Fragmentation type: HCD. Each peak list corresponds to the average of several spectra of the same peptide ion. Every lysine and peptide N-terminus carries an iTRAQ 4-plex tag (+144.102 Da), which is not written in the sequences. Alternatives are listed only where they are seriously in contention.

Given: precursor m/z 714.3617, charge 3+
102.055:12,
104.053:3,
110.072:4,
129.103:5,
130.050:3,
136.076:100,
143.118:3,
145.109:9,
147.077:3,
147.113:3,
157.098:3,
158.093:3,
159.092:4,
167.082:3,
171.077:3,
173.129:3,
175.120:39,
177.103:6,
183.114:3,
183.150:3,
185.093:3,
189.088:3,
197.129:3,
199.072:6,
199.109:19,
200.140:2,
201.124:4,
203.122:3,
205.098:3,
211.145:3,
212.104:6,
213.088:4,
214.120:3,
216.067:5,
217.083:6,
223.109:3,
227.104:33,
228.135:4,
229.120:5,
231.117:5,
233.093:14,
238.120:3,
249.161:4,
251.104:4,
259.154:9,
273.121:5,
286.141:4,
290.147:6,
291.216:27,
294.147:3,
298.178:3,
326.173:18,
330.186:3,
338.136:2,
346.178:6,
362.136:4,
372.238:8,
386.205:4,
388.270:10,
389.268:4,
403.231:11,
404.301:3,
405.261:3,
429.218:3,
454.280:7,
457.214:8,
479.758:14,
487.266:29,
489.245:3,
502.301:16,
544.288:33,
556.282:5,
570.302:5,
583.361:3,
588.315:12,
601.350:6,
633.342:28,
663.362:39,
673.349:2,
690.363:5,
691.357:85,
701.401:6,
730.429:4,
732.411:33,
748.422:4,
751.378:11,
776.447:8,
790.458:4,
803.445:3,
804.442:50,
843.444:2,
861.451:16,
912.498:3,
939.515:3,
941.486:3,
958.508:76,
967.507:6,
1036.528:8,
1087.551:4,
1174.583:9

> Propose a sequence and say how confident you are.
NLDGFLYSEPEVMVIDR, probability 99%

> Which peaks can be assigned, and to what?
mz,ion
102.055,immonium E
104.053,immonium M
136.076,immonium Y
145.109,cleaved tag
158.093,y1-NH3
175.120,y1
177.103,GF-CO internal
189.088,SE-CO internal
199.072,SE-H2O internal
199.109,EP-CO internal
201.124,LD-CO internal
203.122,VM-CO internal
205.098,GF internal
217.083,SE internal
223.109,YS-CO internal
227.104,EP internal
229.120,LD internal
231.117,VM internal
233.093,YS-H2O internal
251.104,YS internal
259.154,b1
273.121,y2-NH3
286.141,LDG internal
290.147,y2
326.173,PEV internal
330.186,VMV internal
372.238,b2
386.205,y3-NH3
403.231,y3
457.214,PEVM internal
479.758,y8 2+
487.266,b3
502.301,y4
544.288,b4
556.282,PEVMV internal
633.342,y5
663.362,a5
673.349,b5-H2O
691.357,b5
732.411,y6
776.447,a6
804.442,b6
843.444,y7-H2O
861.451,y7
939.515,a7
941.486,y8-NH3
958.508,y8
967.507,b7
1036.528,b8-H2O
1087.551,y9
1174.583,y10

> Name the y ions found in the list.
y1, y2, y3, y4, y5, y6, y7, y8, y9 and y10.

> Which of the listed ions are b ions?
b1, b2, b3, b4, b5, b6 and b7.